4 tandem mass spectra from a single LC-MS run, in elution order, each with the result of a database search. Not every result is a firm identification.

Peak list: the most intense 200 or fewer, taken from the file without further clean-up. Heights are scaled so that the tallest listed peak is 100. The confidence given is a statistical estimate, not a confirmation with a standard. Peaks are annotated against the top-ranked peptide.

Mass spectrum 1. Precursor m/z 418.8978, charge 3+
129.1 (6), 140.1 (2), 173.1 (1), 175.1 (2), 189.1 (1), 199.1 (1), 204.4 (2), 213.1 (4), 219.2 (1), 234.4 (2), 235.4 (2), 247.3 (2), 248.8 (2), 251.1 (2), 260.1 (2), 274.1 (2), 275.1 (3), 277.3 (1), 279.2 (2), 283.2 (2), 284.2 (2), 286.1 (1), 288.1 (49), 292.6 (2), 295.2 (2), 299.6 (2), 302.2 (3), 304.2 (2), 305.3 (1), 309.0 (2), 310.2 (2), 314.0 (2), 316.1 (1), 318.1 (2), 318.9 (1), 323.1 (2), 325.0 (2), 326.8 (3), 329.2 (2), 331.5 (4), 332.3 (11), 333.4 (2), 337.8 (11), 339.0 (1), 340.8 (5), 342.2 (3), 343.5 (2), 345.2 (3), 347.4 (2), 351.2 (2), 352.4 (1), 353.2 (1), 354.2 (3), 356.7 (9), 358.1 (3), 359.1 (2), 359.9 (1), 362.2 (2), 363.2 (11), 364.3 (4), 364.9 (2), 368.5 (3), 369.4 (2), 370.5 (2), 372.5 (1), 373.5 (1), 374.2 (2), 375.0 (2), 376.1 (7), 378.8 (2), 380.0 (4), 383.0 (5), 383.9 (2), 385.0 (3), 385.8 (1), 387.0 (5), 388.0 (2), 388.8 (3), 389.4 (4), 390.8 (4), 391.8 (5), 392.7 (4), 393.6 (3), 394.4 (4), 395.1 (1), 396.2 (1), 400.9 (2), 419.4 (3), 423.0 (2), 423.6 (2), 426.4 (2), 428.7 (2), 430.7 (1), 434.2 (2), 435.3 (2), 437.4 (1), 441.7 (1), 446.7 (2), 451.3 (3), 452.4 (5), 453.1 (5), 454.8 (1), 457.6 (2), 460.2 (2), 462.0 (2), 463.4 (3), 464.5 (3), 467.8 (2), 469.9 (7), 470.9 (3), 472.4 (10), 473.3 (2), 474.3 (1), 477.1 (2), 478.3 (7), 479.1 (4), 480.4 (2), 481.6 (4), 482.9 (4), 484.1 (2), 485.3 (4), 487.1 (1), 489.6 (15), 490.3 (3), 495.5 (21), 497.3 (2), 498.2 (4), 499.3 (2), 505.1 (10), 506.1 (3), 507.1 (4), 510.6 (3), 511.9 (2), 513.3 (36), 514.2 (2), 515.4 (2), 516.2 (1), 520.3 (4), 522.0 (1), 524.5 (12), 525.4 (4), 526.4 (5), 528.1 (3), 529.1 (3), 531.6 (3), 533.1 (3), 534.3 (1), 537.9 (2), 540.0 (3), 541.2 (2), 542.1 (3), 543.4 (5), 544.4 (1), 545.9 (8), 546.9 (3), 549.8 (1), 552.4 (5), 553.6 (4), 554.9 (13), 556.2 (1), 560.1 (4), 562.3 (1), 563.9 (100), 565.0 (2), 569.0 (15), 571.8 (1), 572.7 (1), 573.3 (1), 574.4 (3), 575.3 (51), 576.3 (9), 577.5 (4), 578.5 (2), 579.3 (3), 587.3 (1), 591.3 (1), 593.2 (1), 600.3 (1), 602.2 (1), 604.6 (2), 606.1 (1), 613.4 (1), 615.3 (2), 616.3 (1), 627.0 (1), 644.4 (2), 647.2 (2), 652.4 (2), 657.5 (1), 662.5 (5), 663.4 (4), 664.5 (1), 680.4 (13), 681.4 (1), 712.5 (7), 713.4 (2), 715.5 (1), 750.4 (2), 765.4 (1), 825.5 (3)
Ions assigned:
* 175.1 = y1
* 288.1 = y5++
* 356.7 = y6++
* 363.2 = y3
* 364.3 = y3 13C
* 478.3 = y4
* 513.3 = y9++
* 543.4 = b5
* 544.4 = b5 13C
* 554.9 = y10-H2O++
* 563.9 = y10++
* 575.3 = y5
* 576.3 = y5 13C
* 680.4 = b6
* 681.4 = b6 13C
* 712.5 = y6
* 713.4 = y6 13C
* 825.5 = y7
Match: KTSLLHPDSTR (high, 99%)

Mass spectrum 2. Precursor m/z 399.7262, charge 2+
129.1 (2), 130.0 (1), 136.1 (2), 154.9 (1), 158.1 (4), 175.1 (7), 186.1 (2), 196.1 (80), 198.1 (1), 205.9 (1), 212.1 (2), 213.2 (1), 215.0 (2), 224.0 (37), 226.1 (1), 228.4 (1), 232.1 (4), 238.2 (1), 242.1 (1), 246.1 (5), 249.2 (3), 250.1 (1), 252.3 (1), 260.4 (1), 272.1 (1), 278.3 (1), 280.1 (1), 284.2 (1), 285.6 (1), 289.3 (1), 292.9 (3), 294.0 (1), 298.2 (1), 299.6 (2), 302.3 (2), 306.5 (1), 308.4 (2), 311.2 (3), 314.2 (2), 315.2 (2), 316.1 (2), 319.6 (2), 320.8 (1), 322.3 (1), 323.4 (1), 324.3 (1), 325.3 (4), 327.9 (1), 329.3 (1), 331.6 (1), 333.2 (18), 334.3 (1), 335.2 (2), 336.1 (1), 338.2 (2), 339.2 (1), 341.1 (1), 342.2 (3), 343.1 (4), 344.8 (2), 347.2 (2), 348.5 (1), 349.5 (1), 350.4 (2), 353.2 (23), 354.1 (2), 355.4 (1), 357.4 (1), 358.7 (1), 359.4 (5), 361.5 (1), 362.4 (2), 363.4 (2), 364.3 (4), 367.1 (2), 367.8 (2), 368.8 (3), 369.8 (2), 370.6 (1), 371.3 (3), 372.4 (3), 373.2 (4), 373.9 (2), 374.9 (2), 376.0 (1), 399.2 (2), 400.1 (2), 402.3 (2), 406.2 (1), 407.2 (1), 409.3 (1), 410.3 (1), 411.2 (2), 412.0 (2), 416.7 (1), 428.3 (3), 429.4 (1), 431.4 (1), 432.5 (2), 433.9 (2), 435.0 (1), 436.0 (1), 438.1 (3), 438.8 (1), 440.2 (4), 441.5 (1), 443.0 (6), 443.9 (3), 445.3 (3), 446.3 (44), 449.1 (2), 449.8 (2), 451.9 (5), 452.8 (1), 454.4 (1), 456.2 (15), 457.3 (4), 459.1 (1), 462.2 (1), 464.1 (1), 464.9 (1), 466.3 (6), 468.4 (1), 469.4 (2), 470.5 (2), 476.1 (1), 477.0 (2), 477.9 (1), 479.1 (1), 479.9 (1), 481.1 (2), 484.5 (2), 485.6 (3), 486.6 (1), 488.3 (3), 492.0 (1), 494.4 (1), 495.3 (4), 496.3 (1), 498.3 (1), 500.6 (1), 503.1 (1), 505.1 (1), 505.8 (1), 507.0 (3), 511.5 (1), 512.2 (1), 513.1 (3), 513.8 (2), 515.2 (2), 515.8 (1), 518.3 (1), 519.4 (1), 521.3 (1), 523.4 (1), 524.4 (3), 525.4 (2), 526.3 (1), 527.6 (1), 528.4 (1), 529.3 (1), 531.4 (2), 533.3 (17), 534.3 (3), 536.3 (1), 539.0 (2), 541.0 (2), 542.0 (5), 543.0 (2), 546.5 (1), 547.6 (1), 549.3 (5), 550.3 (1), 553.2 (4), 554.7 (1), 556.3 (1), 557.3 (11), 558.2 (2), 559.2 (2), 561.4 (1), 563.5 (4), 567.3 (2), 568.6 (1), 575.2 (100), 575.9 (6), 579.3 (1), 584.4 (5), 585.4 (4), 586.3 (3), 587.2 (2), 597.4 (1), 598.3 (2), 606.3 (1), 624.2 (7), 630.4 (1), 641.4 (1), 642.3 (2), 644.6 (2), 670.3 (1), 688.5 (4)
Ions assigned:
* 158.1 = y1-NH3
* 175.1 = y1
* 224.0 = y4++
* 246.1 = y2
* 316.1 = y3-NH3
* 333.2 = y3
* 335.2 = b4-H2O
* 353.2 = b4
* 354.1 = b4 13C
* 446.3 = y4
* 466.3 = b5
* 553.2 = b6
* 624.2 = b7
Match: GPTPISAR (high, 99%)

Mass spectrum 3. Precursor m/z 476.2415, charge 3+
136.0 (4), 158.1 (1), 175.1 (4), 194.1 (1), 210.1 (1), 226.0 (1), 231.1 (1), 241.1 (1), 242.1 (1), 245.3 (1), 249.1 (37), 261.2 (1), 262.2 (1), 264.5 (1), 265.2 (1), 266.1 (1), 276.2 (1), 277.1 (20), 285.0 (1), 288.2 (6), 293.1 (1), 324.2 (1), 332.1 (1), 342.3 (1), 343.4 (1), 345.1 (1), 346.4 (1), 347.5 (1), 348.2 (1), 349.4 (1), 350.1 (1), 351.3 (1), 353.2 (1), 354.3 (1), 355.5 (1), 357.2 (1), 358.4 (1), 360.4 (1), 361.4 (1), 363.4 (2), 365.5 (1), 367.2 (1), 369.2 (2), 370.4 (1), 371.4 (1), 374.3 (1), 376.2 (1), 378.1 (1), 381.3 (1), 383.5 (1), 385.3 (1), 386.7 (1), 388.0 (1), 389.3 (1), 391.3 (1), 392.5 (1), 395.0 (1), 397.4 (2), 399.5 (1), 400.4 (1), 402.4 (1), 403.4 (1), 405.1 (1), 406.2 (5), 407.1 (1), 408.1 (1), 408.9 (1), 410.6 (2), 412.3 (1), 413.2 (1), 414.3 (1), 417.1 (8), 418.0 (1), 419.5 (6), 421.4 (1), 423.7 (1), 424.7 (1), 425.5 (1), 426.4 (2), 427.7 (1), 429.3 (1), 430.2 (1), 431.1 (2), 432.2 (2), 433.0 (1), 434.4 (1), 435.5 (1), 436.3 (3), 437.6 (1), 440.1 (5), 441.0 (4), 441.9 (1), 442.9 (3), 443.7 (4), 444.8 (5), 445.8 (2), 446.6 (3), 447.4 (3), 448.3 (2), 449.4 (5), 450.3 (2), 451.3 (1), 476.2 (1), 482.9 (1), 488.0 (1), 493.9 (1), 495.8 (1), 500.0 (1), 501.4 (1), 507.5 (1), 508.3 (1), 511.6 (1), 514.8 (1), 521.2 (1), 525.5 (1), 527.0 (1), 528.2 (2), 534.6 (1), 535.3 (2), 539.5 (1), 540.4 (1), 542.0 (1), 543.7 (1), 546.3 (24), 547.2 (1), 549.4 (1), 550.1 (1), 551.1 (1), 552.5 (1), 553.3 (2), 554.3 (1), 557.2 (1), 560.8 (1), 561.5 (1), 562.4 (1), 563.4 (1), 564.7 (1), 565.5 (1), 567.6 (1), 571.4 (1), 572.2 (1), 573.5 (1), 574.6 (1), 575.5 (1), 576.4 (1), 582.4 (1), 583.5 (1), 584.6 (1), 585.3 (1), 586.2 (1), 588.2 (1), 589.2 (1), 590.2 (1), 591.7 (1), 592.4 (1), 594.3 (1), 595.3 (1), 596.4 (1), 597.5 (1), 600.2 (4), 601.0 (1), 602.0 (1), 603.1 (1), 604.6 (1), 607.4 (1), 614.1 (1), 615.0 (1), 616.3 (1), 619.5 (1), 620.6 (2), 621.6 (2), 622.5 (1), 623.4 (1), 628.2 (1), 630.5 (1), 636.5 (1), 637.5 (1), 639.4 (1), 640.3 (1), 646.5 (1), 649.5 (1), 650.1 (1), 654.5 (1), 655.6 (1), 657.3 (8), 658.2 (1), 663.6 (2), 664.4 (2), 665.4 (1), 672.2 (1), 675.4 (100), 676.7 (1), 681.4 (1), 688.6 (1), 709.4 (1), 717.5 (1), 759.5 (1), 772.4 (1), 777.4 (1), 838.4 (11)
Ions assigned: none
Match: unknown

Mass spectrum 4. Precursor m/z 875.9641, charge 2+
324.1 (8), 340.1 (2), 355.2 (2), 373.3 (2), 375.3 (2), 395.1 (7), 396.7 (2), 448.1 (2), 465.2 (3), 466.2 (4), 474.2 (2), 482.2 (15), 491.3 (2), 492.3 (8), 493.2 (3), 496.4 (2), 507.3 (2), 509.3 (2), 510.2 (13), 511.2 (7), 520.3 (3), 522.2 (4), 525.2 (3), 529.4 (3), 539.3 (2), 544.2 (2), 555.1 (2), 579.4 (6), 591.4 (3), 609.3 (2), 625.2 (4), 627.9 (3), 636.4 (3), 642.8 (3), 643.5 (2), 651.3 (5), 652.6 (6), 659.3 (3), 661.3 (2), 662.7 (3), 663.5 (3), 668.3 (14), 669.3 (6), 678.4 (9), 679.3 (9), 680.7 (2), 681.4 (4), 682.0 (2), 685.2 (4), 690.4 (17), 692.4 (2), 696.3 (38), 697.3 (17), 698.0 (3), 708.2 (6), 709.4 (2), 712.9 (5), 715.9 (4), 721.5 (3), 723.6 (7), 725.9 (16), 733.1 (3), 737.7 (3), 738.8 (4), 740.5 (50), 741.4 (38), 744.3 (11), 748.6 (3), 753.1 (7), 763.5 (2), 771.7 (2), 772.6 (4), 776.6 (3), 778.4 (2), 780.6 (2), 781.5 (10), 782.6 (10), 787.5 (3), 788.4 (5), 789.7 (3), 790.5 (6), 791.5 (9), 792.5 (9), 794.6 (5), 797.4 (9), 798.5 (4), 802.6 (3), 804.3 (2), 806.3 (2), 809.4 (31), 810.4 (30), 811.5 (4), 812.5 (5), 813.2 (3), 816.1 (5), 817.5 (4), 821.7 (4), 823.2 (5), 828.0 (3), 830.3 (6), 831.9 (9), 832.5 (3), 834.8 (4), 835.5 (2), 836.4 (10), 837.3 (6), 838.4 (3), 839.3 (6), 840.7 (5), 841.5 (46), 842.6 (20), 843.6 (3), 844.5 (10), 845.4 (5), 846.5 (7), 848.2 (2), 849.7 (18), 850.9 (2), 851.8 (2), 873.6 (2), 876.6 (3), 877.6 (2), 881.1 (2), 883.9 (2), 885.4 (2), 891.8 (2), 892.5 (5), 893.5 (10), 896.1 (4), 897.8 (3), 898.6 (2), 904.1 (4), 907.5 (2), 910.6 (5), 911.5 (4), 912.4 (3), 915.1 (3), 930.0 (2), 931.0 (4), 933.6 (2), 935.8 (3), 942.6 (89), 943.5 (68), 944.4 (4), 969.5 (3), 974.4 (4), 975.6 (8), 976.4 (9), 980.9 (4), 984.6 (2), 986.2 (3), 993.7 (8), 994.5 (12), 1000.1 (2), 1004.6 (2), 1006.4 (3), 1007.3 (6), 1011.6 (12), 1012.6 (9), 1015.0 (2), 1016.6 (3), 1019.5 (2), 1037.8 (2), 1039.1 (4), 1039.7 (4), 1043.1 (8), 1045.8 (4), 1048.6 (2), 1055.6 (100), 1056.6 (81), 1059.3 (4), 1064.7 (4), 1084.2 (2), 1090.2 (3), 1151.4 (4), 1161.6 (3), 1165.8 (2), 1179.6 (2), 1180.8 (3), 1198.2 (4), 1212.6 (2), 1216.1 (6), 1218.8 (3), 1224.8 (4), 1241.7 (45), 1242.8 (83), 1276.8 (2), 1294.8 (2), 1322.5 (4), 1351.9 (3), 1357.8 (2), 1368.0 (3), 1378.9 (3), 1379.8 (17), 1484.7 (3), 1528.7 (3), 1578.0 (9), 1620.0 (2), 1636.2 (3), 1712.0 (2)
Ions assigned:
* 355.2 = b4-H2O
* 373.3 = b4
* 482.2 = a5
* 492.3 = b5-H2O
* 493.2 = b5-H2O 13C
* 510.2 = b5
* 529.4 = y4
* 643.5 = y5
* 668.3 = a6
* 678.4 = b6-H2O
* 690.4 = y11++
* 696.3 = b6
* 697.3 = b6 13C
* 725.9 = y12++
* 740.5 = y6
* 791.5 = b7-H2O
* 809.4 = b7
* 841.5 = y7
* 842.6 = y7 13C
* 892.5 = b8-H2O
* 942.6 = y8
* 943.5 = y8 13C
* 1011.6 = b9
* 1012.6 = b9 13C
* 1055.6 = y9
* 1056.6 = y9 13C
* 1241.7 = y10
* 1378.9 = y11
Match: TAEAHWITTPNQLLR (high, 99%)

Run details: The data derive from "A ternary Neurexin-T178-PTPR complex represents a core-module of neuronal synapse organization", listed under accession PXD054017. The study's record names Mus musculus and Rattus norvegicus. Brain or neuron membrane fractions solubilized in CL-91, affinity-purified, run briefly on SDS-PAGE, lanes cut in two sections, in-gel trypsin digest; nanoLC C18, acetic acid/acetonitrile gradient, Orbitrap Elite (CID top10) or Q Exactive HF-X (HCD top25), positive mode. Sample conditions: material: brain membrane fraction; treatment: affinity purification with anti-GBRA1; method: Orbitrap Elite, CID top10. The peptides result from digestion with trypsin. The peptide ions were fragmented by CID. Fragment masses are of low resolution, good to about 0.5 m/z.